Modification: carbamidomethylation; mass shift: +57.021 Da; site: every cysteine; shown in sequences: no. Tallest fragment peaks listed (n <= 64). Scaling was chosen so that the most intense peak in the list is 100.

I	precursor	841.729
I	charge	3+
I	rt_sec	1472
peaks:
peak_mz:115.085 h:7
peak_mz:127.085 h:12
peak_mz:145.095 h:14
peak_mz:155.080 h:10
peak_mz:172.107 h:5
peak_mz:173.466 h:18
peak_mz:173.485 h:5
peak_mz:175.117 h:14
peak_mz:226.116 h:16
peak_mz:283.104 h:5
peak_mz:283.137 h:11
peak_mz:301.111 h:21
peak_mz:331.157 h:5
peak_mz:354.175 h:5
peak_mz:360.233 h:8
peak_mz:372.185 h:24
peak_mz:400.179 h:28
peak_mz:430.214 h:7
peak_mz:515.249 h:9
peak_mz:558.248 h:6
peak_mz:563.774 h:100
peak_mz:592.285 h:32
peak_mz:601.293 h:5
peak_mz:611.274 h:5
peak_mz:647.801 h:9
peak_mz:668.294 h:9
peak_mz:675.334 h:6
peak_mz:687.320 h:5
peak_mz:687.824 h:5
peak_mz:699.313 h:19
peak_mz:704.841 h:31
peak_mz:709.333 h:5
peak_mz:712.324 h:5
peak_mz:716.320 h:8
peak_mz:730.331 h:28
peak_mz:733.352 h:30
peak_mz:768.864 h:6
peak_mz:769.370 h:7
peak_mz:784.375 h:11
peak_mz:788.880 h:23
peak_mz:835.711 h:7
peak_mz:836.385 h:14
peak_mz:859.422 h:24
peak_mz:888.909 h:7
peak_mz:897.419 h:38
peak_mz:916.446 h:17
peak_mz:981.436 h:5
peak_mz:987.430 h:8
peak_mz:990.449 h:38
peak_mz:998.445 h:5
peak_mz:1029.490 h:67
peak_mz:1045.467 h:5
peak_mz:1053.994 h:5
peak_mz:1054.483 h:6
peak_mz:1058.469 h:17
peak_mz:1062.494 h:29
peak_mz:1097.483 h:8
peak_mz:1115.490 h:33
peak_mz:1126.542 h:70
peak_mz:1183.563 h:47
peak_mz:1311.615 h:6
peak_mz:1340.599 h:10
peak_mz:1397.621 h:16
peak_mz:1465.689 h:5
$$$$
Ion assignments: no ion series assigned
Possible identities: unidentified
Neutral mass: 2522.165 Da

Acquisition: Origin (species): Labeo rohita. Sample details: material: intestine tissue; treatment: vehicle (PBS injection); time: 48 hours post infection. The enzyme used for digestion was trypsin. Acquisition: HCD on Orbitrap Fusion.